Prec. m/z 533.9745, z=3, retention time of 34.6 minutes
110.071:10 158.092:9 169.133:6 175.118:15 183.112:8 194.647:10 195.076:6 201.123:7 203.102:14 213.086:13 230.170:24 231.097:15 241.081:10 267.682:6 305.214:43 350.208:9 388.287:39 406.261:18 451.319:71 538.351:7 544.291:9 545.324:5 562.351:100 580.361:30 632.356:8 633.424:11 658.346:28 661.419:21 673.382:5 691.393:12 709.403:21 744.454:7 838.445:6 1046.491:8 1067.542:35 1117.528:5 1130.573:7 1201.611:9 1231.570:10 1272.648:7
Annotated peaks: b2 562.35; y1 451.32; tag ion 305.21; y2 580.36; y3 709.40; b3 661.42; internal TE 231.10; internal TE-28 203.10; internal TE-18 213.09; y3-18 691.39; a3 633.42; internal VT-18 183.11; b4-18 744.45; internal VT 201.12; y4 838.45; b2-17 545.32
Peptide call: K(tmtpro)EVTEEEK(tmtpro)
Estimated probability: 0.85
Other candidates: (tmtpro)-KEVTEEEK(tmtpro) (confidence 0.15)
Modified residues: a TMTpro tag on K1 and a TMTpro tag on K8; Formula: C57[13C]14H120N12[15N]4O24; Monoisotopic mass: 1598.9012 Da; Matched intensity: 56%; Cleavages seen: 6 of 7; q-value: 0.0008; Protein match: Histone deacetylase 1 (Hdac1, O09106); Protein positions: 457-464; Precursor neutral mass: 1598.902 Da

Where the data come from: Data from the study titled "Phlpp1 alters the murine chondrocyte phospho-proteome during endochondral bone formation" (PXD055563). Sample origin: Mus musculus. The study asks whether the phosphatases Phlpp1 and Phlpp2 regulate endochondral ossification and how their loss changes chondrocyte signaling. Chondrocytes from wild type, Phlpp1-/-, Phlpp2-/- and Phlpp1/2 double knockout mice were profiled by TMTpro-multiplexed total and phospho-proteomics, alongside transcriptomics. Conditions of this sample: material: chondrocytes; extract: total protein (unenriched); fraction: 12. The enzyme used for digestion was trypsin. Data were collected on Orbitrap Fusion Lumos.